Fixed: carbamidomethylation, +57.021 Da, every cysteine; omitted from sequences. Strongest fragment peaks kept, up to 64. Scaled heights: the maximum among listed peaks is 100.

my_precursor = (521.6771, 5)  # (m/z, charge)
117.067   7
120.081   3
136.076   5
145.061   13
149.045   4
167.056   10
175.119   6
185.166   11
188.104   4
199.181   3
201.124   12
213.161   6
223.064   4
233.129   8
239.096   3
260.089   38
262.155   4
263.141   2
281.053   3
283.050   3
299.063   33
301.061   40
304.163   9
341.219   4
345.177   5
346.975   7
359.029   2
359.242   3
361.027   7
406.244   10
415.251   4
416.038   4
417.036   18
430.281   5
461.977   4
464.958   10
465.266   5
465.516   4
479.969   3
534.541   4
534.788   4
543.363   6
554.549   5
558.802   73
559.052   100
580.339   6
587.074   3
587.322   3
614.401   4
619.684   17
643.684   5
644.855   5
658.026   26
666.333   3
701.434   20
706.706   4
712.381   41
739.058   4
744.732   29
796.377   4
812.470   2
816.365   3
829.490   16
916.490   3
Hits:
1. SGDLPYDGRLLEEAVRKKGSEER, probability 90%
Mods: none
Calculated mass: 2603.3303 Da
Precursor error: +7.2 ppm
Taxon: Homo sapiens
Ion assignments:
| m/z | ion |
|---|---|
| 117.07 | a2 |
| 136.08 | immonium Y |
| 145.06 | b2 |
| 175.12 | y1 |
| 260.09 | b3 |
| 304.16 | y2 |
| 619.68 | y16+++ |
| 644.86 | y11++ |
| 658.03 | y17+++ |
| 712.38 | y18+++ |
| 744.73 | y19+++ |

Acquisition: The specimen is from Homo sapiens. Proteins were subjected to digestion with trypsin. Frag. method: HCD.